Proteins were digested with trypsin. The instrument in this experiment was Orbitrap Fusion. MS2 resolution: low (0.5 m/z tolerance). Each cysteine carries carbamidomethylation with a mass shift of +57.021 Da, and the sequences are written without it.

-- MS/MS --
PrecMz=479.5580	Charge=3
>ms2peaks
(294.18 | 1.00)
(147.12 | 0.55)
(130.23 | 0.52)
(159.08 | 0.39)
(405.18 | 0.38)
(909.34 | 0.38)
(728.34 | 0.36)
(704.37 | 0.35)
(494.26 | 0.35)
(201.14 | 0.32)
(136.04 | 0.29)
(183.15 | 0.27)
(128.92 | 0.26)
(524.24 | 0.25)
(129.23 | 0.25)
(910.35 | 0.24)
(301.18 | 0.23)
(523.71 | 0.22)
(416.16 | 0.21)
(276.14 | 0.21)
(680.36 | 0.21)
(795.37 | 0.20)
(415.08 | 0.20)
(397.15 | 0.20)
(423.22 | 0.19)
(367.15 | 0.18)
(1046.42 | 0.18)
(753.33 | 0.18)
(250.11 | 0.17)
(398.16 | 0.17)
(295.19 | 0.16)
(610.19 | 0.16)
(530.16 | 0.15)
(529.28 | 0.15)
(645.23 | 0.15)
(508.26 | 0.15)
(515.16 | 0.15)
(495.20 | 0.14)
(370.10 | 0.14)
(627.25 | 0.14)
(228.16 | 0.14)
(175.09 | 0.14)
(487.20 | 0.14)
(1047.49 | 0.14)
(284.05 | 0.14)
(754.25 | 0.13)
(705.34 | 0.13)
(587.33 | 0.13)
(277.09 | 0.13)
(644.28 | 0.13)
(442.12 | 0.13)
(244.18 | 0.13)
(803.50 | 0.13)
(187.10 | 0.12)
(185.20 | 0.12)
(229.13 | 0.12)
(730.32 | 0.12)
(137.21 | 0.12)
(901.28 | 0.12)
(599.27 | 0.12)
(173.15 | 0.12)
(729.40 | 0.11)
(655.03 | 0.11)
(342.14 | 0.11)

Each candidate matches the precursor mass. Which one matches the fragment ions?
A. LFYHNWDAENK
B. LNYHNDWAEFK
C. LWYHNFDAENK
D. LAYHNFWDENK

Choose B, LNYHNDWAEFK.

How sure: secure
Fragment ions: 147.12 [y1 +K], 294.18 [y2 +F], 423.22 [y3 +E], 494.26 [y4 +A], 680.36 [y5 +W], 795.37 [y6 +D], 909.34 [y7 +N], 1046.42 [y8 +H], 524.24 [y8(2+)], 228.16 [b2 +LN], 276.14 [y2-H2O], 405.18 [y3-H2O], 136.04 [immonium Y], 159.08 [immonium W], 495.20 [y4 13C], 910.35 [y7 13C], 1047.49 [y8 13C]